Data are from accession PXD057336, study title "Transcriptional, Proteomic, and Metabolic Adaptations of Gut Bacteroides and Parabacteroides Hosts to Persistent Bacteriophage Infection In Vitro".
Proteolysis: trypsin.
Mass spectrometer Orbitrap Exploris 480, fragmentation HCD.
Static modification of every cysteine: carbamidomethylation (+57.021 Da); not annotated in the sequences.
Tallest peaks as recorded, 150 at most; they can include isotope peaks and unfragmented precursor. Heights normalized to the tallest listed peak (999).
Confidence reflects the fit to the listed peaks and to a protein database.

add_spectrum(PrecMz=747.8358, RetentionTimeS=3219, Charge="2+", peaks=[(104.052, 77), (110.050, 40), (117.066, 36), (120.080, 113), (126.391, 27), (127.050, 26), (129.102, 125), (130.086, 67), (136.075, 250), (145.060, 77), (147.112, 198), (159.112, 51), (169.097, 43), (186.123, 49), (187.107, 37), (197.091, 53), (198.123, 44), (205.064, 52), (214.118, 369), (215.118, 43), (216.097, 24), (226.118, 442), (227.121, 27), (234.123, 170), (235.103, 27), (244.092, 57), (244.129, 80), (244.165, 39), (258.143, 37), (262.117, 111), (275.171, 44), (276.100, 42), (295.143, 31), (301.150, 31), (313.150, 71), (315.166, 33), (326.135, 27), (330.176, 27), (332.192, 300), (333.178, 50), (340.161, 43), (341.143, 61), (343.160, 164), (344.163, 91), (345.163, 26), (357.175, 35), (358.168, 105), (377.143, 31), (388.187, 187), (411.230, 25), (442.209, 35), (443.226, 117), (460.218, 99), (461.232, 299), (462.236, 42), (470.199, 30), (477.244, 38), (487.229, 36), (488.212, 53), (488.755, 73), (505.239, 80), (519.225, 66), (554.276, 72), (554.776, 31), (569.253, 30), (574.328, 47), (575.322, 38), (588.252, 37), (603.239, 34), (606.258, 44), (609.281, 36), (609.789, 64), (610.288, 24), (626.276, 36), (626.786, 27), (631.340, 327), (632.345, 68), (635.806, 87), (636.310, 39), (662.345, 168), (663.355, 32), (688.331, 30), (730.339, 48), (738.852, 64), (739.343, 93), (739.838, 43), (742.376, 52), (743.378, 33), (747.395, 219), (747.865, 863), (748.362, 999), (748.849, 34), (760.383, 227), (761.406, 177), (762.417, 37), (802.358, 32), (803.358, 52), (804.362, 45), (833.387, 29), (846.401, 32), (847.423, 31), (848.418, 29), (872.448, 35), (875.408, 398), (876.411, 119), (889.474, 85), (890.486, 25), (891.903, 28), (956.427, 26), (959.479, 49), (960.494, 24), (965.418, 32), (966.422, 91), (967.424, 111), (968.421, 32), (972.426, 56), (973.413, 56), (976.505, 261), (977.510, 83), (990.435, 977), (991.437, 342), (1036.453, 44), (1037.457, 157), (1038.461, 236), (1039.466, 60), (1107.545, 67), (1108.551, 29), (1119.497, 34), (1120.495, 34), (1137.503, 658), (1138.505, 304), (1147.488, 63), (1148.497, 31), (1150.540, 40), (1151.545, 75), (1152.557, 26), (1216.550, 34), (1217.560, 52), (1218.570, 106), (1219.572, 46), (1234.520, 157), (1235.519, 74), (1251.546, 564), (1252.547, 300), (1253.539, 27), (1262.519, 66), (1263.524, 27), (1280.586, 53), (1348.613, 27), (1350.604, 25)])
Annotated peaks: y9 = 990.435 | y10 = 1137.503 | y11 = 1251.546 | b3-H2O = 226.118 | y8 = 875.408 | y9 iso1 = 991.437 | y6 = 631.340 | y10 iso1 = 1138.505 | y3 = 332.192 | y11 iso1 = 1252.547 | y4 = 461.232 | y7 = 760.383 | y1 = 147.112 | int. NF-CO = 234.123 | y11-NH3 = 1234.520 | y1-H2O = 129.102 | y8 iso1 = 876.411 | y4-H2O = 443.226 | immonium F = 120.080 | int. NF = 262.117 | b4 = 358.168 | b3 = 244.129 | b5 = 505.239 | b2 = 145.060 | y11-NH3 iso1 = 1235.519 | y6 iso1 = 632.345 | y1-NH3 = 130.086 | b4-NH3 = 341.143 | y9-H2O = 972.426 | y9-NH3 = 973.413 | b5-NH3 = 488.212 | y7-H2O = 742.376 | int. SV-CO = 159.112 | y2 = 275.171 | b4-H2O = 340.161 | int. SV-H2O = 169.097 | y4 iso1 = 462.236 | a5 = 477.244 | y2-NH3 = 258.143 | int. SV = 187.107 | y11(2+) = 626.276 | b5-H2O = 487.229 | a2 = 117.066 | int. GIEG = 357.175 | b6-NH3 = 603.239 | y10-H2O = 1119.497 | y10-H2O iso1 = 1120.495 | y3-NH3 = 315.166 | y7-H2O iso1 = 743.378 | int. NFD = 377.143 | int. SVN = 301.150 | y10(2+) = 569.253 | b3-H2O iso1 = 227.121 | a4 = 330.176 | b2-H2O = 127.050 | y12 = 1350.604
Possible identities:
#1 GSVNFDDEGIEGQK | confident
PTMs: none
Calculated monoisotopic mass: 1493.6634 Da
Share of listed intensity explained: 50%
Observed mass: 1493.657 Da
Order taken from the database: G1-S2, G9-I10
Apparently also in the isolation window: VNEIAYDVDDNPK (2+), giving b2 = 214.118 | y2 = 244.165 | b3 = 343.160 | y7 = 802.358 | y8 = 965.418 | y9 = 1036.453